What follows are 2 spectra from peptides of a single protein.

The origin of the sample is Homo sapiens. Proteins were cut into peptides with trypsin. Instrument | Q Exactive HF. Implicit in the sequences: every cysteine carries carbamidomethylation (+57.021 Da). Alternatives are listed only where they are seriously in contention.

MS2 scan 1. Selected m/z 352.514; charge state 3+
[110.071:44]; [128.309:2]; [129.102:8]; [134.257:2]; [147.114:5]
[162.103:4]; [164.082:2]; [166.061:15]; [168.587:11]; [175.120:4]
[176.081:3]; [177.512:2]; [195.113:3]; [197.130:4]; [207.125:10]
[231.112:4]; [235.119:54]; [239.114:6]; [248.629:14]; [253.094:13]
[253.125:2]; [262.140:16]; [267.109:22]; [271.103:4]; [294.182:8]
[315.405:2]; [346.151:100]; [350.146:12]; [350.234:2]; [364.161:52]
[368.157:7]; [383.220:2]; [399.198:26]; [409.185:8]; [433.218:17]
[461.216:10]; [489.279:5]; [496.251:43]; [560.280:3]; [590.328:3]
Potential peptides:
- HEPPVPHDK [0.99]
Marked peaks: immonium H (110.071), y1-18 (129.102), y1 (147.114), int(PP) (195.113), int(PV) (197.130), int(PH-28) (207.125), b4^2 (231.112), int(PH) (235.119), a2 (239.114), y4^2 (248.629), int(HD) (253.094), y2 (262.140), b2 (267.109), int(PPV) (294.182), b3-18 (346.151), int(PHD) (350.146), b3 (364.161), y3 (399.198), a4 (433.218), b4 (461.216), y4 (496.251), b5 (560.280)

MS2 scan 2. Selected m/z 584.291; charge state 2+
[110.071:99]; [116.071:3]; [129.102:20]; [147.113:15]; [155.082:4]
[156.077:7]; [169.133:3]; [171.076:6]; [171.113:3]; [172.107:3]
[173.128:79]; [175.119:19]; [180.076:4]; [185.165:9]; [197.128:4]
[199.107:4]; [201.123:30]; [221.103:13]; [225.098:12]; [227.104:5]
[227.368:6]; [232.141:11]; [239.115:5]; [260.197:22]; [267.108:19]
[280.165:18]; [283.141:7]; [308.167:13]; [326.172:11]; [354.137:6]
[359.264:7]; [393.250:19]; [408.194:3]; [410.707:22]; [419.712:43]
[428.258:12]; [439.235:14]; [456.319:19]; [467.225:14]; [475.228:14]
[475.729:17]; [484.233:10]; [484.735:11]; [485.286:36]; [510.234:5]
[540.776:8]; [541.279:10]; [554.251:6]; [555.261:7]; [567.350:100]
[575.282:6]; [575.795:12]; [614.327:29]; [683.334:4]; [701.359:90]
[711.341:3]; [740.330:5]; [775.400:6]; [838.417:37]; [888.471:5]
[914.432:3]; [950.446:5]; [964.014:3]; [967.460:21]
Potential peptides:
- SLEHSEGPVGR [0.99]
Marked peaks: immonium H (110.071), int(GP) (155.082), int(PV-28) (169.133), a2 (173.128), y1 (175.119), int(PV) (197.128), b2 (201.123), int(HS) (225.098), y2 (232.141), int(EH-28) (239.115), int(EH) (267.108), y8-18^2 (410.707), y8^2 (419.712), y4 (428.258), b4 (467.225), y9-18^2 (475.228), y9-18^2 iso1 (475.729), y9^2 (484.233), y9^2 iso1 (484.735), y5 (485.286), y10^2 (540.776), y10^2 iso1 (541.279), b5 (554.251), precursor-18^2 (575.282), y6 (614.327), y7 (701.359), b7 (740.330), y8 (838.417), y9 (967.460)

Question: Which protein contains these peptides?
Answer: Solute carrier family 38 member 10 (SLC38A10, Q9HBR0).

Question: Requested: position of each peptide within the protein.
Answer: HEPPVPHDK (497-505), SLEHSEGPVGR (802-812).

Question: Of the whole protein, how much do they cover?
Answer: Covered residues: 20/1119 (2%).